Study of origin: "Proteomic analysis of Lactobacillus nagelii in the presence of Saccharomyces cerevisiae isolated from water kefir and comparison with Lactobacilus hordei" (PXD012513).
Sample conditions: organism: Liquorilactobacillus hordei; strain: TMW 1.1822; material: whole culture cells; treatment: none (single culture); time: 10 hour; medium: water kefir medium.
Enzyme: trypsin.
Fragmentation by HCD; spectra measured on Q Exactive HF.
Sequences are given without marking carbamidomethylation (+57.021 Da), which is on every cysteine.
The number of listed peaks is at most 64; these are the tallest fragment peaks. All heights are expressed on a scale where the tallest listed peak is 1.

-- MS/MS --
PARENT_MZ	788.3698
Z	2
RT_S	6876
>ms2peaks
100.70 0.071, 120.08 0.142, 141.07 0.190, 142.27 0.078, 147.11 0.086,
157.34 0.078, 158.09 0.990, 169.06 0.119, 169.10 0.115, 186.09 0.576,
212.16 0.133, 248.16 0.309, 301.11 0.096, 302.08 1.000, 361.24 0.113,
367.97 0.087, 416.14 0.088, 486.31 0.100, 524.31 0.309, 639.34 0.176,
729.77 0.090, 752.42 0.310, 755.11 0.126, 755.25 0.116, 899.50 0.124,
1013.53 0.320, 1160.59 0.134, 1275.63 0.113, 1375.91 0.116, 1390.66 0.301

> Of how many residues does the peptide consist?
13 residues long.

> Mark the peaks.
147.11 y1 | 248.16 y2 | 361.24 y3 | 524.31 y4 | 639.34 y5 | 752.42 y6 | 899.50 y7 | 1013.53 y8 | 1160.59 y9 | 1275.63 y10 | 1390.66 y11 | 186.09 b2 | 301.11 b3 | 416.14 b4 | 169.06 b2-NH3 | 158.09 a2 | 120.08 F immonium

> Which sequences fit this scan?
1) NADDFNFLDYITK - 0.99

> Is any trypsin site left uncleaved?
No, none.

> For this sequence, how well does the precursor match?
Using the theoretical m/z of 788.3699, one obtains an error of -0.2 ppm.

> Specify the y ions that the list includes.
y1, y2, y3, y4, y5, y6, y7, y8, y9, y10 and y11.

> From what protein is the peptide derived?
Integral membrane protein (BSQ49_11130, A0A3S6QSG4, Liquorilactobacillus hordei), residues 170 to 182.